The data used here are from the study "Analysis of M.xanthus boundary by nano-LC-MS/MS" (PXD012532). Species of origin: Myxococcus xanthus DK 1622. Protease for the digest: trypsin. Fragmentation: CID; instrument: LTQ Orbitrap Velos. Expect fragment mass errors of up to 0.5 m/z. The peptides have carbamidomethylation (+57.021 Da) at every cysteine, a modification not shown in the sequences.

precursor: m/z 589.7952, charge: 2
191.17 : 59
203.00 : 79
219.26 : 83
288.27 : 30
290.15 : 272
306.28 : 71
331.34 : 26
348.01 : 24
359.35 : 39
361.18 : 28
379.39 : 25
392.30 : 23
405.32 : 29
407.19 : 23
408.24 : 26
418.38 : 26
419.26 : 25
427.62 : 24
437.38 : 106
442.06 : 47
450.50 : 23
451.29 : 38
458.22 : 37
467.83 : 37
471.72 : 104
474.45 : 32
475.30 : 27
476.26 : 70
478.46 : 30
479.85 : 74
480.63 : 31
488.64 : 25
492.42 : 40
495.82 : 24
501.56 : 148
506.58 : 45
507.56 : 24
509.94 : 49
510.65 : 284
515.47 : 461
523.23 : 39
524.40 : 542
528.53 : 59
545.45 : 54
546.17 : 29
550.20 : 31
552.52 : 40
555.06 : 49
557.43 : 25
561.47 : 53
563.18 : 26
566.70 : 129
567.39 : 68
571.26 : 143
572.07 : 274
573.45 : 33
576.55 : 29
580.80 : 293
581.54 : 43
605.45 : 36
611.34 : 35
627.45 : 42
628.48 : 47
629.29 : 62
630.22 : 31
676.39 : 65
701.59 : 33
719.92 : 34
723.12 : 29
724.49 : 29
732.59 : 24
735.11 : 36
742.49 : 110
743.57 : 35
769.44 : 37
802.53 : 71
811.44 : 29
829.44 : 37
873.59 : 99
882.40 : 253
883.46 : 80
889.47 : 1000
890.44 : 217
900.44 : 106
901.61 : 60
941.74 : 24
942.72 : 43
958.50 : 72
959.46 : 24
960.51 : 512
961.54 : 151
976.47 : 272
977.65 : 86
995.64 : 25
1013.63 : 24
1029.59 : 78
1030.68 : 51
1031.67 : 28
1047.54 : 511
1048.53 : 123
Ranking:
* AFSADHLFSAL [secure]
Mods: none
Calculated monoisotopic mass: 1177.5768 Da
Error: -0.8 ppm
Matched intensity: 59%
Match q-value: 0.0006
Species: Myxococcus xanthus
Observed mass: 1177.576 Da
Peptide ends: one end was not made by the enzyme
Marked peaks: a(2) (191.17); b(2) (219.26); b(3)-18 (288.27); y(3) (290.15); b(3) (306.28); y(4) (437.38); b(10)-18^2 (515.47); b(10)^2 (524.40); precursor-18^2 (580.80); b(6)-18 (611.34); b(6) (629.29); b(6)+i (630.22); b(7) (742.49); b(7)+i (743.57); y(7) (802.53); y(8) (873.59); b(8) (889.47); b(8)+i (890.44); b(9)-18 (958.50); b(9)-18+i (959.46); y(9) (960.51); y(9)+i (961.54); b(9) (976.47); b(9)+i (977.65); b(10)-18 (1029.59); b(10)-18+i (1030.68); b(10) (1047.54); b(10)+i (1048.53)